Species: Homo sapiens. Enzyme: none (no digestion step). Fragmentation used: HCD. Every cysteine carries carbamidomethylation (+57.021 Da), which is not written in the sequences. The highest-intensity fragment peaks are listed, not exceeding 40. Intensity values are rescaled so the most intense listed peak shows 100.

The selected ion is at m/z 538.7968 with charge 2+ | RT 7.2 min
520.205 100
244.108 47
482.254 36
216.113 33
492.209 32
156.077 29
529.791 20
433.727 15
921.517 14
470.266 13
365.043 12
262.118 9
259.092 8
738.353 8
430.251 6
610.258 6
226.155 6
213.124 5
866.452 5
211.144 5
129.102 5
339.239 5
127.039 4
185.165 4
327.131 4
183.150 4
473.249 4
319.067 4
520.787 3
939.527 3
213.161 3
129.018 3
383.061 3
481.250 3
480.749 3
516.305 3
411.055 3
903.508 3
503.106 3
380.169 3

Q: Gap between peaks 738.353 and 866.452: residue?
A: The gap amounts to 128.099; the matching residue is lysine (K) at residue mass 128.095.

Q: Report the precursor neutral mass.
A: By the relation M = (m/z − 1.00728) × 2, M is 1075.579 Da.

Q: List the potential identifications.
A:
1) LPKKTESHH	0.99

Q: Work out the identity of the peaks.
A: y1 = 156.077; y3 = 380.169; y5 = 610.258; y6 = 738.353; y7 = 866.452; y7++ = 433.727; y8++ = 482.254; b2 = 211.144; b3 = 339.239; b8 = 921.517; y8-H2O++ = 473.249; b8-H2O = 903.508; a2 = 183.150; p-H2O++ = 529.791